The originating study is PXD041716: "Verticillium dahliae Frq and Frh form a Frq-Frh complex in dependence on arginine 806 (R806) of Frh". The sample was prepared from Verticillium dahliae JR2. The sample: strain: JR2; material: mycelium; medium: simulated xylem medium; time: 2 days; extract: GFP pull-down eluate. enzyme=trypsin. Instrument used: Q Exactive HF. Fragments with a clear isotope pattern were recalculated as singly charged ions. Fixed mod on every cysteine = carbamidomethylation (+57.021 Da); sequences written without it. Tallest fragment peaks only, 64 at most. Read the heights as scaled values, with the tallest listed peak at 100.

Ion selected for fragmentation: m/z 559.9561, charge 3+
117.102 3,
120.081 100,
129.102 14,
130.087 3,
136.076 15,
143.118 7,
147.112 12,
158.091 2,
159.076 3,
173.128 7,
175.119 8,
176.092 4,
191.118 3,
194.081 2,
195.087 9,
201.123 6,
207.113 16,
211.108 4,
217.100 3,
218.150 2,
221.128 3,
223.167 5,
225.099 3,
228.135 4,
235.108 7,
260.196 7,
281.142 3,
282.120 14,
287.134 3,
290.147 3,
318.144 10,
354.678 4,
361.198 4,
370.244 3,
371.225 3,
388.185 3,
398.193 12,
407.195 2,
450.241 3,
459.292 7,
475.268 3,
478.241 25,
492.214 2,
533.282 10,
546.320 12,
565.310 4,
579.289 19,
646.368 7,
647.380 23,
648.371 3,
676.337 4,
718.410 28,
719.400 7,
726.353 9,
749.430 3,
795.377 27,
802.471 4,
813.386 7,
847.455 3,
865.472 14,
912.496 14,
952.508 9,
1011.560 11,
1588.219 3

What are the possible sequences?
HGSPVTFSFATSAQLK
Assignment confidence: high

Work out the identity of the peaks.
120.081 (immonium F); 129.102 (y1-H2O); 130.087 (y1-NH3); 147.112 (y1); 159.076 (internal SA); 173.128 (internal VT-CO); 195.087 (b2); 201.123 (internal VT); 207.113 (internal FS-CO); 235.108 (internal FS); 260.196 (y2); 281.142 (b6-H2O^2+); 282.120 (b3); 287.134 (internal SAQ); 290.147 (b6^2+); 354.678 (b7-H2O^2+); 370.244 (y3-H2O); 371.225 (y3-NH3); 398.193 (b8-H2O^2+); 407.195 (b8^2+); 459.292 (y4); 478.241 (b5); 546.320 (y5); 579.289 (b6); 647.380 (y6); 718.410 (y7); 726.353 (b7); 795.377 (b8-H2O); 813.386 (b8); 847.455 (y8-H2O); 865.472 (y8); 952.508 (y9)

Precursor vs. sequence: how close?
By calculation the m/z is 559.9580, which means an error of -3.4 ppm.

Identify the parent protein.
Uncharacterized protein (VDGE_30383, A0A444RJP4), residues 133 to 148.